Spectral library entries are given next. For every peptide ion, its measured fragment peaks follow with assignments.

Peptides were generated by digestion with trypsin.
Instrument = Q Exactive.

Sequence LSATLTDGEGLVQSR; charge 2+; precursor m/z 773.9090
136.075:42%
147.113:16%
175.119:66% = y1+
183.112:16% = b2-H2O+
187.144:16% = TL-CO internal
197.128:11% = TL-H2O internal
201.123:16% = b2+
215.138:15% = TL internal
228.133:4% = VQ internal
254.149:10% = b3-H2O+
334.142:70%
355.196:19% = b4-H2O+
367.197:12%
390.206:10% = y3+
536.280:5%
659.382:44% = y6+
845.447:57% = y8+
960.474:46% = y9+
1048.506:21%
1061.523:100% = y10+
1174.603:28% = y11+
1275.652:10% = y12+
Estimated confidence: high, 99%

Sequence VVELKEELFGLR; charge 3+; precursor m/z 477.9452
136.075:22%
169.133:23%
171.148:66% = a2+
175.118:85% = y1+
183.149:32%
185.164:30%
197.128:35%
199.144:13% = b2+
201.123:56% = VE-CO internal
213.158:43%
215.139:19%
215.864:24%
229.117:15% = VE internal
265.153:12%
345.222:23% = y3+
427.771:14%
428.271:16%
492.291:34% = y4+
496.280:12% = y8++
605.376:13% = y5+
608.340:12% = y10-H2O++
644.398:23%
734.415:43% = y6+
757.479:22%
863.459:100% = y7+
991.553:31% = y8+
Estimated confidence: high, 99%

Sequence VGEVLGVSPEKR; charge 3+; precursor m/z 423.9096
136.076:9%
157.097:19% = b2+
159.076:5% = GE-CO internal
175.119:39% = y1+
183.112:2%
185.165:16%
187.071:28% = GE internal
201.123:14% = EV-CO internal
229.118:5% = EV internal
244.164:2%
265.158:4% = y4++
286.139:39% = b3+
288.203:2%
302.195:5%
303.214:17% = y2+
308.673:6% = y5++
386.718:10% = y7++
443.260:16% = y8++
529.308:32% = y4+
616.340:57% = y5+
715.408:12% = y6+
772.429:100% = y7+
885.514:38% = y8+
Estimated confidence: high, 99%

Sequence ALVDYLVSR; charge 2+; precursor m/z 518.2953
133.086:20%
136.076:19% = Y immonium
147.112:4%
157.086:18%
157.133:87% = a2+
158.092:2% = y1-NH3+
175.119:32% = y1+
177.111:2%
185.128:56% = b2+
185.164:14%
187.108:4% = VS internal
201.113:20%
262.150:2% = y2+
361.218:15% = y3+
392.178:2% = DYL internal
474.303:18% = y4+
483.278:16%
637.365:76% = y5+
752.391:100% = y6+
851.459:93% = y7+
Estimated confidence: high, 99%